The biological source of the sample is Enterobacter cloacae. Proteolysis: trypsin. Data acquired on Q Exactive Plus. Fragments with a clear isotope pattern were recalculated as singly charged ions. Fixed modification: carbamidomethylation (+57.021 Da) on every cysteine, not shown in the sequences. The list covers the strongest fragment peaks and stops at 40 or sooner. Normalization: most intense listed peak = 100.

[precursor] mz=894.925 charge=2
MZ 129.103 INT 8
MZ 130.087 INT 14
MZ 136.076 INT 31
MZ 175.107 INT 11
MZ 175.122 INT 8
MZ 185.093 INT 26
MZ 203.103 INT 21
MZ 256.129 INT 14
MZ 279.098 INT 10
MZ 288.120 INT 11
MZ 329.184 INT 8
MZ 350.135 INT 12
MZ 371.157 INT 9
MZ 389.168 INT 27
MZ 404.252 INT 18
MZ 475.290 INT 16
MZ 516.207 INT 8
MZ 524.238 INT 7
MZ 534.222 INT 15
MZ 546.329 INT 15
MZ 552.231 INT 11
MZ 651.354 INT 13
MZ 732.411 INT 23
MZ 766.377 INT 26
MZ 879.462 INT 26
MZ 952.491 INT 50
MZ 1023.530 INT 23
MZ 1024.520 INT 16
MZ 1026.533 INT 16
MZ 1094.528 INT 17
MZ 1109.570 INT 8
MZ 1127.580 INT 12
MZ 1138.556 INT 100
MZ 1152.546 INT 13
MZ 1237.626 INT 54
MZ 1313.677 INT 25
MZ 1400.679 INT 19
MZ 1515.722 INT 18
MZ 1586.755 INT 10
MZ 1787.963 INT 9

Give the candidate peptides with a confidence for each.
TTADYVDAGYWAASAVK (0.99)

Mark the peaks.
| m/z | ion |
|---|---|
| 1138.556 | y(11) |
| 1237.626 | y(12) |
| 952.491 | y(9) |
| 136.076 | immonium Y |
| 389.168 | b(4) |
| 185.093 | b(2)-18 |
| 732.411 | y(7) |
| 1023.530 | y(10) |
| 203.103 | b(2) |
| 1400.679 | y(13) |
| 404.252 | y(4) |
| 1515.722 | y(14) |
| 1024.520 | y(10)+i |
| 475.290 | y(5) |
| 546.329 | y(6) |
| 534.222 | b(5)-18 |
| 130.087 | y(1)-17 |
| 256.129 | b(3)-18 |
| 350.135 | int. ADY |
| 175.107 | a(2) |
| 552.231 | b(5) |
| 288.120 | int. TAD |
| 1586.755 | y(15) |
| 279.098 | int. DY |
| 371.157 | b(4)-18 |
| 129.103 | y(1)-18 |
| 329.184 | int. ASAV |
| 524.238 | a(5) |

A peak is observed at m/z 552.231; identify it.
The ion at m/z 552.231 is b(5), corresponding to the first 5 residues (TTADY), charge 1+.

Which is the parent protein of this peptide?
Phosphoserine aminotransferase (serC, A0A2T4Y094), residues 92 to 108.

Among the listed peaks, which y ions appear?
y4, y5, y6, y7, y9, y10, y11, y12, y13, y14 and y15.

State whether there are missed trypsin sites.
Missed sites: 0.